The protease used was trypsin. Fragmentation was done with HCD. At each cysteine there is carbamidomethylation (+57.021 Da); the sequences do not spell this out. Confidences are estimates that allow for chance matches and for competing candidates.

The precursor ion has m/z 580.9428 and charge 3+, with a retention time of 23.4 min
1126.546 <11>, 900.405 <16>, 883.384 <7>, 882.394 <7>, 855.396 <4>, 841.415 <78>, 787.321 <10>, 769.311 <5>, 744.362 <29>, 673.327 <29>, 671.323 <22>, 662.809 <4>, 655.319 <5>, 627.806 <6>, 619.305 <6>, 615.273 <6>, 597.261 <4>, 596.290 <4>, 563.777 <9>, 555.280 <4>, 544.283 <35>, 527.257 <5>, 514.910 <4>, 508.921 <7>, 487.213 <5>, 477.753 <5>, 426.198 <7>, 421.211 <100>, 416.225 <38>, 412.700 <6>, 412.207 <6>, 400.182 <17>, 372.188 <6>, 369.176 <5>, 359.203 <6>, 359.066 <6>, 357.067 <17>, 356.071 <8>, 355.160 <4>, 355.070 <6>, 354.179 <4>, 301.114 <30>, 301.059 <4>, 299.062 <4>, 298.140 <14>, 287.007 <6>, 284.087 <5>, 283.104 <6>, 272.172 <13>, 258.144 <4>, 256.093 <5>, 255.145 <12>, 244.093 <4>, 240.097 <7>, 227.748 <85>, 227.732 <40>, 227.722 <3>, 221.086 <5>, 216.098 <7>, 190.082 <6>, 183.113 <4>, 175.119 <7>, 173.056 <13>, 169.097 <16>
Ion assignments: 421.21 [y8++], 841.42 [y8], 416.23 [y4], 544.28 [y5], 301.11 [b3], 744.36 [y7], 673.33 [y6], 671.32 [y13++], 400.18 [b4], 169.10 [PA internal], 900.41 [b9], 298.14 [PAE internal], 173.06 [b2], 272.17 [y2], 255.15 [y2-NH3], 1126.55 [y11], 787.32 [b8], 563.78 [y11++], 175.12 [y1], 882.39 [b9-H2O], 883.38 [b9-NH3], 426.20 [PAEQ internal], 216.10 [SQ internal], 627.81 [y12++], 615.27 [b6], 412.70 [y8-NH3++], 359.20 [y3], 283.10 [b3-H2O], 372.19 [a4], 412.21 [y8-H2O++], 527.26 [y5-NH3], 477.75 [y9++], 655.32 [y6-H2O], 284.09 [b3-NH3], 487.21 [b5], 769.31 [b8-H2O], 597.26 [b6-H2O], 662.81 [y13-NH3++], 244.09 [DQ internal]
Match: GDQVSQN[Deamidated]GLPAEQGSPR, near certain
Elemental formula: C70H113N23O29; Theoretical neutral mass: 1739.8075 Da; Mass error: -0.5 ppm; Matched intensity: 71%; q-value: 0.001; Precursor neutral mass: 1739.807 Da; Order not fixed by the main ion series: G1-D2, N7-G8